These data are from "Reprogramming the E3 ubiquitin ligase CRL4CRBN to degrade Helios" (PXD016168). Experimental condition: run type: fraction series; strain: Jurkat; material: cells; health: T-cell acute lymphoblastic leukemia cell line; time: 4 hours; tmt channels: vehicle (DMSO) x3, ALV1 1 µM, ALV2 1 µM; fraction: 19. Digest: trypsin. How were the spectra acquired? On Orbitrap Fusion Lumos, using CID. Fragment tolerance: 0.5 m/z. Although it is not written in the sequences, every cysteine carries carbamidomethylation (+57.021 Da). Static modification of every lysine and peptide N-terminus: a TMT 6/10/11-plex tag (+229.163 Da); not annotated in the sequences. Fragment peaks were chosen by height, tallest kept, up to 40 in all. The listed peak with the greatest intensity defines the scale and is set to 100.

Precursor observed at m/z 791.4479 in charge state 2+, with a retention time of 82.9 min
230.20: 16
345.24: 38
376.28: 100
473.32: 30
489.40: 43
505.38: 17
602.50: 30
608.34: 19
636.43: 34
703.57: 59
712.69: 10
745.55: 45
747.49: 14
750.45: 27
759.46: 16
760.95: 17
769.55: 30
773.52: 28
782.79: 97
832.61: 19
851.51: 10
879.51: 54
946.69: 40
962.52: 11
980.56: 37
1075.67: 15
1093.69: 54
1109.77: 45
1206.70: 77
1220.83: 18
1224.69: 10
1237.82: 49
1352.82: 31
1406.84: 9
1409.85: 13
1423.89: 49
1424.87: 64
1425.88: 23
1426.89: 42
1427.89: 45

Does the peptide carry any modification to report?
No, none to report.

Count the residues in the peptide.
9 amino acid residues.

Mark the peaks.
  376.28 y1
  489.40 y2
  602.50 y3
  703.57 y4
  832.61 y5
  946.69 y6
  1109.77 y7
  1237.82 y8
  345.24 b1
  473.32 b2
  636.43 b3
  750.45 b4
  879.51 b5
  980.56 b6
  1093.69 b7
  1206.70 b8
  1220.83 y8-NH3
  962.52 b6-H2O
  1075.67 b7-H2O
  608.34 a3
  851.51 a5
  782.79 precursor-H2O²⁺

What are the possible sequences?
DQYNETLLK
Probability: 99%

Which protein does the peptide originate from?
Exocyst complex component 6 (EXOC6, Q8TAG9), residues 422 to 430.

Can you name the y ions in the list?
y1, y2, y3, y4, y5, y6, y7 and y8.

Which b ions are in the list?
b1, b2, b3, b4, b5, b6, b7 and b8.